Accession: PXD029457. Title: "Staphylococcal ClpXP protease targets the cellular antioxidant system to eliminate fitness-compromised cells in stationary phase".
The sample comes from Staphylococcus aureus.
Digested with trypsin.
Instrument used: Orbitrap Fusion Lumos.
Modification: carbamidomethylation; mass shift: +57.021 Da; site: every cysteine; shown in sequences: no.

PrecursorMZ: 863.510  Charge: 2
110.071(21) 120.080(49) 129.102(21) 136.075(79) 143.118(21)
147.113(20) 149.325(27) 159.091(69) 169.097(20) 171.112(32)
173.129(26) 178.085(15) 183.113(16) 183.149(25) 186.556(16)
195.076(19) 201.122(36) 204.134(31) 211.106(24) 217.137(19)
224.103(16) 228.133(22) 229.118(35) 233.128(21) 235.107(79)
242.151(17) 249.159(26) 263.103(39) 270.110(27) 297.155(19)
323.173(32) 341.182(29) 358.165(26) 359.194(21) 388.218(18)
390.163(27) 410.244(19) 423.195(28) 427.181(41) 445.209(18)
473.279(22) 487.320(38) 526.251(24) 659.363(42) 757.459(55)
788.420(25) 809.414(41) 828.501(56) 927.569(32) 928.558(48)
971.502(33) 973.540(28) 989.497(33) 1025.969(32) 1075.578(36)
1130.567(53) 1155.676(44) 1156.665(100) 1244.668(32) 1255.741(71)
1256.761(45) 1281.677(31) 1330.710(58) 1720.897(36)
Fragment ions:
ion	m/z
y1	147.113
y2	204.134
y5	487.320
y8	757.459
y9	828.501
y10	927.569
y12	1155.676
b2	171.112
b4	359.194
y1-H2O	129.102
b4-H2O	341.182
a2	143.118
Best match: LGTSIVDIVANGVGLLGK
ID confidence: 99%
Modified residues: none
Calculated monoisotopic mass: 1725.0036 Da
Matched intensity: 19%
Bonds covered: 9 of 17
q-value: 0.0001